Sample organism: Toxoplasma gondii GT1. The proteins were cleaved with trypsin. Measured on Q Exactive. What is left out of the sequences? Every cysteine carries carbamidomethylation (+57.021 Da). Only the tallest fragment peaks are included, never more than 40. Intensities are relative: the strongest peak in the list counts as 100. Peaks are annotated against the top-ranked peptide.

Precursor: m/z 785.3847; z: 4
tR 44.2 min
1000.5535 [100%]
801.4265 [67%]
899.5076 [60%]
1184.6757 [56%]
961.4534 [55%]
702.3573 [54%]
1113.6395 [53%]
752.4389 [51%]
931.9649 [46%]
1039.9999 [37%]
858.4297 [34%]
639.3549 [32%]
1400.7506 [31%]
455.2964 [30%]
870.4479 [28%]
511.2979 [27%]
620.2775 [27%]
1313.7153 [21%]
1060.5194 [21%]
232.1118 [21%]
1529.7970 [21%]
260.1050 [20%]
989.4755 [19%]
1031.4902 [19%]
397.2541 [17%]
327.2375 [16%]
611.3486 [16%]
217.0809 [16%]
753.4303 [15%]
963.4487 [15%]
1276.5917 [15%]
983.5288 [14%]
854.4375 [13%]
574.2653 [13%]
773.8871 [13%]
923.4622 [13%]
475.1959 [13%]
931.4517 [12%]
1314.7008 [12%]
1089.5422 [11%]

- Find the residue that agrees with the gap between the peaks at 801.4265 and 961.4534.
  The gap comes to 160.0269. The residue that fits is cysteine (C) with carbamidomethylation, residue mass 160.0306.

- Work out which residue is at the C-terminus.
  Lysine, written K.

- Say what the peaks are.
  y3 +HIK at 397.25, y4 +N at 511.30, y5 +Q at 639.35, y6 +L at 752.44, y7 +F at 899.51, y8 +T at 1000.55, y9 +L at 1113.64, y10 +A at 1184.68, y11 +E at 1313.72, y12 +S at 1400.75, y13 +E at 1529.80, y15++ +GE at 858.43, y16++ +F at 931.96, y17++ +D at 989.48, y18++ +T at 1040.00, y19++ +V at 1089.54, b3 +KVV at 327.24, b5 +GA at 455.30, b7 +SC at 702.36, b8 +V at 801.43, b9 +C at 961.45, b10 +V at 1060.52, b12 +TD at 1276.59, y8-NH3 at 983.53, y18-NH3++ at 1031.49, internal TD at 217.08, internal CV-CO at 232.11, internal CV at 260.11

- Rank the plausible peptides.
  KVVGASCVCVTDFGEESEALTFLQNHIK
P(correct): 0.99
Next best: -

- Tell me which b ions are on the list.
  b3, b5, b7, b8, b9, b10 and b12.